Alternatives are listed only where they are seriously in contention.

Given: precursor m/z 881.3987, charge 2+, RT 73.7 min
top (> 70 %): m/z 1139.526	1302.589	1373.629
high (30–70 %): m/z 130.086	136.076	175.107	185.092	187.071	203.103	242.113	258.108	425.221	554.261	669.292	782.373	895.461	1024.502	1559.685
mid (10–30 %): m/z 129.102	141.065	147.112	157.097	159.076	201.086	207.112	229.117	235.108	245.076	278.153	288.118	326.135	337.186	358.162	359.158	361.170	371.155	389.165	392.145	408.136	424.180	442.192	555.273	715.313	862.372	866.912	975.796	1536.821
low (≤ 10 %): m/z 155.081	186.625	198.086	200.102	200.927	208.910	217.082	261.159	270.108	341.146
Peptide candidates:
1. TTGEAYDELIDEFMK (confidence 0.99)
Mods: none | Calculated monoisotopic mass: 1760.7815 Da | Mass error: +0.8 ppm | Cleavages seen: 12 of 14 | Protein: Malic enzyme (LOC103519081, A0A3Q0JD10) | Residues: 213-227 | Residues whose order the peaks leave open: G3-E4
Fragment matches: {"129.102": "y1-H2O", "130.086": "y1-NH3", "136.076": "Y immonium", "141.065": "internal TG-H2O", "147.112": "y1", "159.076": "internal TG", "175.107": "a2", "185.092": "b2-H2O", "187.071": "internal GE", "201.086": "internal EA", "203.103": "b2", "207.112": "internal AY-CO", "217.082": "internal DE-CO", "229.117": "internal ID", "235.108": "internal AY", "242.113": "b3-H2O", "245.076": "internal DE", "258.108": "internal GEA", "270.108": "internal TGE-H2O", "278.153": "y2", "288.118": "internal TGE", "358.162": "internal DEL", "359.158": "internal TGEA", "361.170": "a4", "371.155": "b4-H2O", "389.165": "b4", "392.145": "internal DEF", "425.221": "y3", "442.192": "b5-H2O", "554.261": "y4", "669.292": "y5", "782.373": "y6", "895.461": "y7", "1024.502": "y8", "1139.526": "y9", "1302.589": "y10", "1373.629": "y11", "1559.685": "y13"}

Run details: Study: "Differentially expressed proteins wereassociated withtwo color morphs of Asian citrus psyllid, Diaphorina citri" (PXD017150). The sample was obtained from Diaphorina citri. For digestion, trypsin was used. MS instrument: Q Exactive.